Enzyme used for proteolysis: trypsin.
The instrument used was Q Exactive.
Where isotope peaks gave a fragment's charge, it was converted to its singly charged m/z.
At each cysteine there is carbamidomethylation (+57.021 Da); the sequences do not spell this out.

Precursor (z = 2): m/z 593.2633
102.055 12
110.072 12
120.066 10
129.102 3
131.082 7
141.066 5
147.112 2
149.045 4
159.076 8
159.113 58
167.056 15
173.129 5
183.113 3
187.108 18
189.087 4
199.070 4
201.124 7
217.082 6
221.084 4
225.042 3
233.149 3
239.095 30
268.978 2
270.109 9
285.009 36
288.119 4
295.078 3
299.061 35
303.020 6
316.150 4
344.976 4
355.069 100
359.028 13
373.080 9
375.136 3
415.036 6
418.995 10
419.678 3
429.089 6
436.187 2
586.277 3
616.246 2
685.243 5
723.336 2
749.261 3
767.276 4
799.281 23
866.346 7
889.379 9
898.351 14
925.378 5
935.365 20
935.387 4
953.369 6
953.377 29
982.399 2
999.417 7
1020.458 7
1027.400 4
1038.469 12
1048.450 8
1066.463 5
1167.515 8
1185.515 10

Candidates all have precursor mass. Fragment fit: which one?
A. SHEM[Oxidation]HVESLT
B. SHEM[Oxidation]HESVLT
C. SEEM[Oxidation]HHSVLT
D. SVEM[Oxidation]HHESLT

It's D: SVEM[Oxidation]HHESLT. Matched b and y ion counts: 5 for A, 5 for B, 6 for C and 10 for D.

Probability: 0.99
Annotation: a2 159.113, b8 953.377, b8-H2O 935.365, b2 187.108, a9 1038.469, y1-H2O 102.055, immonium H 110.072, y1 120.066, parent 1185.515, b8-CH4SO 889.379, b9-H2O 1048.450, y8 999.417, b7 866.346, b9 1066.463, a8 925.378, b3 316.150, y2 233.149, y5 586.277, y6 723.336